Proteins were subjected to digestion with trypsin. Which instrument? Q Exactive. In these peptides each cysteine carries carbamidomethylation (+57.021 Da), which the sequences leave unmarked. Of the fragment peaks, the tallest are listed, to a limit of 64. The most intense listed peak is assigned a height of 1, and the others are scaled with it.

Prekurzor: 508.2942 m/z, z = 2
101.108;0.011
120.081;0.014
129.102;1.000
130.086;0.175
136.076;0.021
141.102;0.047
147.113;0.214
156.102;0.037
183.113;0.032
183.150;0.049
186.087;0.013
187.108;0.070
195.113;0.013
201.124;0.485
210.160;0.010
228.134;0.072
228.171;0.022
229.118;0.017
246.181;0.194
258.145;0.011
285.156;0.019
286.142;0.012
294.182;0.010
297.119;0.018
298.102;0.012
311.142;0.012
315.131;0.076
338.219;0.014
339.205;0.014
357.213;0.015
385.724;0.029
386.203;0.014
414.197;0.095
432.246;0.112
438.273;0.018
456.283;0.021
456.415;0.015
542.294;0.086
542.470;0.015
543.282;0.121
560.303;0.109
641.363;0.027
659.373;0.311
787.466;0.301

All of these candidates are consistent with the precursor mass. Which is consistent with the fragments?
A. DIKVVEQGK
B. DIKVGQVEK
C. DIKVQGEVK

Choose C, DIKVQGEVK. Number of matched b and y ions: 7 for A, 8 for B and 10 for C.

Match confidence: confident, 99%
Fragment ions:
* 101.11 = K immonium
* 129.10 = y1-H2O
* 130.09 = y1-NH3
* 147.11 = y1
* 186.09 = internal-QG
* 201.12 = a2
* 228.13 = internal-VQ
* 228.17 = y2-H2O
* 229.12 = b2
* 246.18 = y2
* 285.16 = internal-VQG
* 286.14 = internal-GEV
* 297.12 = internal-QGE-H2O
* 315.13 = internal-QGE
* 339.21 = b3-H2O
* 357.21 = b3
* 385.72 = y7-NH3^2
* 414.20 = internal-VQGE
* 432.25 = y4
* 438.27 = b4-H2O
* 456.28 = b4
* 542.29 = y5-H2O
* 543.28 = y5-NH3
* 560.30 = y5
* 641.36 = b6
* 659.37 = y6
* 787.47 = y7